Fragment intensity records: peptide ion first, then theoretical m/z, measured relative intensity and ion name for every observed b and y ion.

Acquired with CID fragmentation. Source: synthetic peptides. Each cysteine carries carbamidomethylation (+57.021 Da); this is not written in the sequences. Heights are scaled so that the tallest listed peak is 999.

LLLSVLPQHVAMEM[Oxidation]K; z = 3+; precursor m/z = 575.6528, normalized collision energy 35
227.1754	100	b2
340.2595	30	b3
427.2915	20	b4
526.3599	30	b5
543.7571	190	y9++
554.2313	10	y4
600.2992	160	y10++
639.4440	30	b6
649.8334	110	y11++
693.3494	330	y12++
749.8915	999	y13++
806.4335	30	y14++
864.5553	10	b8

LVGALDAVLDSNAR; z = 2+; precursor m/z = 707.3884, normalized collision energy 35
213.1598	20	b2
246.1561	20	y2
270.1812	40	b3
341.2183	90	b4
360.1990	70	y3
447.2310	290	y4
454.3024	110	b5
537.2829	20	y10++
562.2579	699	y5
569.3293	130	b6
601.3122	110	y12++
640.3665	270	b7
650.8464	50	y13++
675.3420	999	y6
739.4349	400	b8
774.4105	460	y7
845.4476	320	y8
852.5189	270	b9
960.4745	619	y9
967.5459	150	b10
1054.5779	40	b11
1073.5586	310	y10
1144.5957	40	y11
1168.6208	20	b12
1201.6172	290	y12
1239.6580	30	b13

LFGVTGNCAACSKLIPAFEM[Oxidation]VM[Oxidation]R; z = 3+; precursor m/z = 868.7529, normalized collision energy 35
261.1598	20	b2
318.1812	30	b3
417.2496	30	b4
458.2068	10	y7++
506.7332	180	y8++
518.2973	20	b5
563.2752	30	y9++
568.2582	10	y4
575.3188	20	b6
619.8172	10	y10++
683.8647	50	y11++
689.3617	20	b7
697.3008	30	y5
727.3807	50	y12++
740.3578	150	b14++
796.8998	470	b15++
807.3961	50	y13++
842.9146	60	y14++
844.3692	200	y6
845.4262	60	b16++
849.3923	999	b8
878.4332	30	y15++
915.4063	20	y7
954.4789	10	b18++
958.4485	40	y16++
991.4666	20	b10
1012.4590	969	y8
1015.4700	40	y17++
1043.9807	200	y18++
1094.5045	460	y19++
1125.5431	50	y9
1142.0521	20	b21++
1144.0387	40	y20++
1151.4972	30	b11
1172.5494	210	y21++
1215.5698	20	b22++
1238.6272	20	y10
1246.0836	20	y22++
1479.7083	10	b14
1592.7924	70	b15

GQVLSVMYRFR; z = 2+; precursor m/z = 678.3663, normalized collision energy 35
285.1557	609	b3
322.1874	341	y2
386.6998	73	y5++
398.2398	122	b4
436.2340	512	y6++
478.2885	171	y3
479.7500	341	y7++
485.2718	292	b5
517.7762	146	b9++
536.2921	755	y8++
584.3402	219	b6
585.8262	682	y9++
591.3104	97	b10++
641.3518	536	y4
649.8555	999	y10++
715.3807	122	b7
772.3923	634	y5
871.4607	341	y6
878.4440	49	b8
958.4927	755	y7
1034.5452	634	b9
1071.5768	366	y8
1170.6453	146	y9
1181.6135	877	b10

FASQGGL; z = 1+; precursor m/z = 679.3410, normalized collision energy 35
219.1128	130	b2
246.1448	30	y3
306.1448	70	b3
374.2034	280	y4
434.2034	460	b4
461.2354	999	y5
491.2249	440	b5
532.2725	80	y6
548.2463	390	b6

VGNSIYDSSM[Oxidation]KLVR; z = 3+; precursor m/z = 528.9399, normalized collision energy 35
157.0972	20	b2
271.1401	40	b3
358.1721	50	b4
375.2206	10	y6++
387.2714	30	y3
418.7366	210	y7++
471.2562	210	b5
476.2500	100	y8++
557.7817	999	y9++
614.3237	270	y10++
657.8397	430	y11++
662.4018	10	y5
705.8503	150	b13++
714.8612	779	y12++
743.3719	879	y13++
749.3464	40	b7

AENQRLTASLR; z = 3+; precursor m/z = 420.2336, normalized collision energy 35
201.0870	210	b2
274.1635	20	y5++
300.1484	40	b5++
356.6905	80	b6++
375.2350	80	y3
407.2143	120	b7++
408.7561	250	y7++
443.1885	30	b4
446.2722	190	y4
472.7854	100	y8++
529.8069	999	y9++
547.3198	150	y5
594.3282	110	y10++
599.2896	80	b5
660.4039	10	y6
712.3737	10	b6

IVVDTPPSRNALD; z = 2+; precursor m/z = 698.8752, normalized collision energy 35
213.1598	40	b2
247.1288	30	y2
312.2282	50	b3
386.7010	20	y7++
427.2551	60	b4
432.2089	20	y4
435.2274	60	y8++
483.2744	30	b9++
485.7513	70	y9++
528.3028	280	b5
540.2958	40	b10++
575.8144	519	b11++
588.3100	50	y5
592.7990	210	y11++
625.3555	40	b6
632.3564	999	b12++
642.3331	90	y12++
675.3420	70	y6
772.3948	60	y7
809.4404	20	b8
869.4476	639	y8
965.5414	40	b9
970.4952	120	y9
1079.5844	30	b10
1085.5222	120	y10
1150.6215	150	b11
1184.5906	90	y11

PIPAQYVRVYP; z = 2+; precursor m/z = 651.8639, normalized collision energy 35
211.1441	50	b2
279.1339	50	y2
462.7505	20	y7++
463.2664	40	b8++
498.2691	20	y8++
507.2926	20	b5
512.8005	290	b9++
534.3035	60	y4
546.7955	959	y9++
594.3322	999	b10++
603.3375	30	y10++
633.3719	190	y5
670.3559	10	b6
769.4243	40	b7
796.4352	50	y6
924.4938	30	y7
925.5254	40	b8
995.5309	10	y8
1024.5939	130	b9
1092.5836	529	y9
1187.6571	110	b10

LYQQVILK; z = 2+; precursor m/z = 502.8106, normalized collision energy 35
147.1128	20	y1
260.1969	100	y2
277.1547	240	b2
364.7369	90	y6++
373.2809	90	y3
405.2133	60	b3
446.2686	120	y7++
472.3493	60	y4
533.2719	20	b4
600.4079	200	y5
632.3402	50	b5
728.4665	999	y6
745.4243	90	b6
858.5084	80	b7
891.5298	70	y7